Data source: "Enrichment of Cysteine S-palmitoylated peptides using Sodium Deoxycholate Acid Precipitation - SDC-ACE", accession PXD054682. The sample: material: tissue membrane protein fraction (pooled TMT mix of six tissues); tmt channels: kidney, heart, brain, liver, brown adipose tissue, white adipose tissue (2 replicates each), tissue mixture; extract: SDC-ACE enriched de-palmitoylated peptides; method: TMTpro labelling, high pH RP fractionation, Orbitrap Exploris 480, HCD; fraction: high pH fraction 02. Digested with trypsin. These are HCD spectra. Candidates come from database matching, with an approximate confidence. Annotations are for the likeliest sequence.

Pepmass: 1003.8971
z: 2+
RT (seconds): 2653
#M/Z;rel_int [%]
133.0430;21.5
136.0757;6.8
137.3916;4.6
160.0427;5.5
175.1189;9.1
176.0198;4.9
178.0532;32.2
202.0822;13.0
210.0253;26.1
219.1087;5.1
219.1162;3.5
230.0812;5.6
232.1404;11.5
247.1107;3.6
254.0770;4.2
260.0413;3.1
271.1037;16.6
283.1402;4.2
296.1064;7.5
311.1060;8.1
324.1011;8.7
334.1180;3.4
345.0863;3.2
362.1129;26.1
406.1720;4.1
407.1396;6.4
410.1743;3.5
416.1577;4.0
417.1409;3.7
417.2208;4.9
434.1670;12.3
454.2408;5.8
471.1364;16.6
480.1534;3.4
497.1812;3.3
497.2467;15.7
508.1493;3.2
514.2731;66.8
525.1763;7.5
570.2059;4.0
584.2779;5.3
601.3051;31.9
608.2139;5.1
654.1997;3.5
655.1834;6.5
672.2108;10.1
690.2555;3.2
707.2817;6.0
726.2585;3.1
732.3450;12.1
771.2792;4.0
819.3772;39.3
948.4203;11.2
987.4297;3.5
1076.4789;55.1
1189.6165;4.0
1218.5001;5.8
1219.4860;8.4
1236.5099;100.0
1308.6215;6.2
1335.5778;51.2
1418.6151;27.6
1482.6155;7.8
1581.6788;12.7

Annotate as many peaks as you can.
* 1236.51 = y12+
* 514.27 = y5+
* 1076.48 = y11+
* 1335.58 = y13+
* 819.38 = y8+
* 601.31 = y6+
* 1418.62 = y14-CH4SO+
* 362.11 = b3+
* 133.04 = imm C(cam)
* 471.14 = C[+57.0215]YM[+15.9949] internal
* 497.25 = y5-NH3+
* 202.08 = b2+
* 1581.68 = y15-CH4SO+
* 732.35 = y7+
* 232.14 = y2+
* 948.42 = y9+
* 672.21 = b5+
* 175.12 = y1+
* 324.10 = C[+57.0215]Y internal
* 1219.49 = y12-NH3+
* 311.11 = YM[+15.9949] internal
* 1482.62 = y14+
* 525.18 = b4+
* 296.11 = C[+57.0215]Y-CO internal
* 136.08 = imm Y
* 655.18 = b5-NH3+
* 407.14 = M[+15.9949]VC[+57.0215] internal
* 707.28 = b6-CH4SO+
* 1218.50 = y12-H2O+
* 584.28 = y6-NH3+
* 608.21 = b5-CH4SO+
* 417.22 = y4+
* 283.14 = PGQ internal
* 570.21 = C[+57.0215]YM[+15.9949]V internal
* 771.28 = b6+
* 247.11 = M[+15.9949]V internal
* 654.20 = b5-H2O+
* 410.17 = YM[+15.9949]V internal
* 987.43 = y10-H2O+
* 219.12 = M[+15.9949]V-CO internal
* 334.12 = a3+
* 497.18 = a4+
* 345.09 = b3-NH3+
* 508.15 = b4-NH3+

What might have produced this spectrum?
1. SNC[+57.0215]YM[+15.9949]VC[+57.0215]AGESMSPGQGR (0.99)

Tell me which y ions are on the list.
y1, y2, y4, y5, y6, y7, y8, y9, y11, y12, y13 and y14.

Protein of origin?
Ryanodine receptor 2 (Ryr2, E9Q401, Mus musculus), residues 1483 to 1500.

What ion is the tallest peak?
The m/z 1236.5099 peak is y12+, meaning the last 12 residues (CAGESMSPGQGR), charge 1+.